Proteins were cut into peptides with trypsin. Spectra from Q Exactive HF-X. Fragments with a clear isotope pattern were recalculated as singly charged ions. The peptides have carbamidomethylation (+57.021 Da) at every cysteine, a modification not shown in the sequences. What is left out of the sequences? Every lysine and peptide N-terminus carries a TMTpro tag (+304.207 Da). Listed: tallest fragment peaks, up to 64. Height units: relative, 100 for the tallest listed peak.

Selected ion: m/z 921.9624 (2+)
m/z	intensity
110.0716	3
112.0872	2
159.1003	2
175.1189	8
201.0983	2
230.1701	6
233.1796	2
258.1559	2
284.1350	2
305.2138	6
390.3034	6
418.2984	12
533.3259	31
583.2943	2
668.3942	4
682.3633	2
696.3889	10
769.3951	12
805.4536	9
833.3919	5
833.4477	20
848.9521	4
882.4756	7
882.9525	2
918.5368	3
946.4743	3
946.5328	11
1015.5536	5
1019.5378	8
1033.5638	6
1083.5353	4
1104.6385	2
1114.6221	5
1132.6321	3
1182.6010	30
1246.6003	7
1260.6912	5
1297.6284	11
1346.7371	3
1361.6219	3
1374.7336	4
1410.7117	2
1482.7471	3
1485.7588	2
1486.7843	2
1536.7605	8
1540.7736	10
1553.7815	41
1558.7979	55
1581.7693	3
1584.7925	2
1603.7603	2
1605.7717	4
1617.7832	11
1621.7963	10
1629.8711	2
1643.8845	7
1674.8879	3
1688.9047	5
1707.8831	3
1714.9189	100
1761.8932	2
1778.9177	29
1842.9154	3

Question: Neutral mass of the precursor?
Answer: The value is 1841.910 Da, the product of (m/z − 1.00728) and 2.

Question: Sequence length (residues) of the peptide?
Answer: A total of 12 residues.

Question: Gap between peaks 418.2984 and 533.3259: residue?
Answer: A gap of 115.0275 fits aspartate (D), residue mass 115.0269.

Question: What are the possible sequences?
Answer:
1. LDYHISVQNM[+15.9949]M[+15.9949]R 99%

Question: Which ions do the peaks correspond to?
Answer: 110.07 = immonium H; 112.09 = immonium R-17; 175.12 = y1; 258.16 = y2-64; 305.21 = cleaved tag; 390.30 = a1; 418.30 = b1; 533.33 = b2; 668.39 = a3; 696.39 = b3; 805.45 = a4; 833.39 = y7-64; 833.45 = b4; 918.54 = a5; 946.47 = y8-64; 946.53 = b5; 1015.55 = b6-18; 1033.56 = b6; 1083.54 = y9-64; 1104.64 = a7; 1114.62 = b7-18; 1132.63 = b7; 1246.60 = y10-64; 1260.69 = b8; 1346.74 = a9; 1361.62 = y11-64; 1374.73 = b9; 1842.92 = p

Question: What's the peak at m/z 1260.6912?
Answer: The ion b8 accounts for m/z 1260.6912: the first 8 residues (LDYHISVQ), charge 1+.